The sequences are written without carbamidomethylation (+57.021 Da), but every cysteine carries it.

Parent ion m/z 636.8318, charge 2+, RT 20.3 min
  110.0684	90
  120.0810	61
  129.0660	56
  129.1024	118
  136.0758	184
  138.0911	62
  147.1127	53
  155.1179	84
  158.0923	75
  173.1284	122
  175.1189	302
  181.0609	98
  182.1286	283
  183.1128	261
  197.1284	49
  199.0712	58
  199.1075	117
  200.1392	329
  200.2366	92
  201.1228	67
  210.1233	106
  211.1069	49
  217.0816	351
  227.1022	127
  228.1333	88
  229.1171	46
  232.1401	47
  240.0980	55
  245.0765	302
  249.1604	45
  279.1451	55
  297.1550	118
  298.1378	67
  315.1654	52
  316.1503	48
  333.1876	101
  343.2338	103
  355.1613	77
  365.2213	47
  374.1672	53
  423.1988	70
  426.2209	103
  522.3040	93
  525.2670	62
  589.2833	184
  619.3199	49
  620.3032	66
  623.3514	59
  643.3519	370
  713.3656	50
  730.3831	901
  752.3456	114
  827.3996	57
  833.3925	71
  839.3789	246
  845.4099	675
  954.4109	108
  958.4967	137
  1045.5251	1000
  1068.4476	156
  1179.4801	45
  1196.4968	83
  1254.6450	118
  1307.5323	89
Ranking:
1) QVSIDSPNVTGR, almost certain, 99%
Modifications: none | Elemental formula: C52H89N17O20 | Monoisotopic mass: 1271.6470 Da | Precursor error: +1.6 ppm | Cleavages seen: 8 of 11 | Measured neutral mass: 1271.649 Da | Order taken from the database: Q1-V2, P7-V9
Peak labels: 175.1189 -> y1+, 232.1401 -> y2+, 333.1876 -> y3+, 643.3519 -> y6+, 730.3831 -> y7+, 845.4099 -> y8+, 958.4967 -> y9+, 1045.5251 -> y10+, 228.1333 -> b2+, 315.1654 -> b3+, 158.0923 -> y1-NH3+, 827.3996 -> y8-H2O+, 210.1233 -> b2-H2O+, 211.1069 -> b2-NH3+, 297.1550 -> b3-H2O+, 298.1378 -> b3-NH3+, 525.2670 -> b5-H2O+, 200.1392 -> a2+, 173.1284 -> SI-CO internal, 183.1128 -> SI-H2O internal, 201.1228 -> SI internal, 229.1171 -> ID internal, 316.1503 -> SID internal

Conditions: The specimen is from Apis mellifera. Digestion: trypsin. Instrument of acquisition: Q Exactive.